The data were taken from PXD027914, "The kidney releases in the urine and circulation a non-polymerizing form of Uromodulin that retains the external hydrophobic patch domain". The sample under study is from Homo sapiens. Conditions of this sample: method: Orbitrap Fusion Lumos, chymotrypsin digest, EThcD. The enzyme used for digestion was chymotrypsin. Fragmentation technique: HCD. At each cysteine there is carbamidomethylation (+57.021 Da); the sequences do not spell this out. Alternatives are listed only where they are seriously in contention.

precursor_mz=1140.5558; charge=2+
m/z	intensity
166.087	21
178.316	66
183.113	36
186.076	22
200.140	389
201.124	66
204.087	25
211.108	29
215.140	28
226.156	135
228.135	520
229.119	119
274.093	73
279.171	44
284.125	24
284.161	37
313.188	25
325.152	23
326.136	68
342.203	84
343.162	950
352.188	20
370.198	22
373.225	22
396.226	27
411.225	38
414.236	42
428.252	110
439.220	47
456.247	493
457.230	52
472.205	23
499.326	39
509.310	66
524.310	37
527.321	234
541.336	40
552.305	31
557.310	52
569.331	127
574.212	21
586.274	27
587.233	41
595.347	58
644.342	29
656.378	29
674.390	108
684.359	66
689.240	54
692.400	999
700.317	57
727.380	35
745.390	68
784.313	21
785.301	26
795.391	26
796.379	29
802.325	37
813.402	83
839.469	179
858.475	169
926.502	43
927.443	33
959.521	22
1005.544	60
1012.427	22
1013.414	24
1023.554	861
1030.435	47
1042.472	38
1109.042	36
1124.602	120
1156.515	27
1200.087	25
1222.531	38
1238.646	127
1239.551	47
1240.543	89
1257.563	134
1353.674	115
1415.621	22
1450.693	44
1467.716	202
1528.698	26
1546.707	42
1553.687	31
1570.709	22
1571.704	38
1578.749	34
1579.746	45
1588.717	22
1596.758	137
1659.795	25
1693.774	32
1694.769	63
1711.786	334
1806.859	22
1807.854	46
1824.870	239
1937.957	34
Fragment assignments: y1 (166.087) | a2 (200.140) | internal ID-CO (201.124) | b2-NH3 (211.108) | internal TL (215.140) | internal PK (226.156) | b2 (228.135) | internal ID (229.119) | y2 (279.171) | internal PKS (313.188) | b3-H2O (325.152) | b3-NH3 (326.136) | internal IDI (342.203) | b3 (343.162) | internal FPK (373.225) | internal PKST (414.236) | a4 (428.252) | b4-NH3 (439.220) | b4 (456.247) | internal DILD (457.230) | internal LDEN (472.205) | internal PKSTL (527.321) | a5 (541.336) | b5-NH3 (552.305) | internal PSFPK (557.310) | b5 (569.331) | y5 (595.347) | internal PSFPKS (644.342) | y6-H2O (674.390) | b6 (684.359) | y6 (692.400) | b7-H2O (795.391) | b7-NH3 (796.379) | b7 (813.402) | y7 (839.469) | y8 (926.502) | b8 (927.443) | y9-H2O (1005.544) | y9 (1023.554) | b9 (1042.472) | y10 (1124.602) | b10 (1156.515) | y11 (1238.646) | b11-H2O (1239.551) | b11-NH3 (1240.543) | b11 (1257.563) | y12 (1353.674) | y13-NH3 (1450.693) | y13 (1467.716) | b14-H2O (1570.709) | b14-NH3 (1571.704) | y14-H2O (1578.749) | y14-NH3 (1579.746) | b14 (1588.717) | y14 (1596.758) | y15-H2O (1693.774) | y15-NH3 (1694.769) | y15 (1711.786) | y16-H2O (1806.859) | y16-NH3 (1807.854) | y16 (1824.870) | y17 (1937.957)
Candidate sequences:
#1 NIDILDENDNTPSFPKSTLF (0.99)
Chemical formula: C101H154N24O36 | Bonds covered: 16 of 19 | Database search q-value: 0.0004 | Protein match: Protocadherin Fat 4 (FAT4, Q6V0I7) | Position in protein: 1302-1321 | Protein's organism: Homo sapiens | Residues the ladder does not order: N1-I2, K16-T18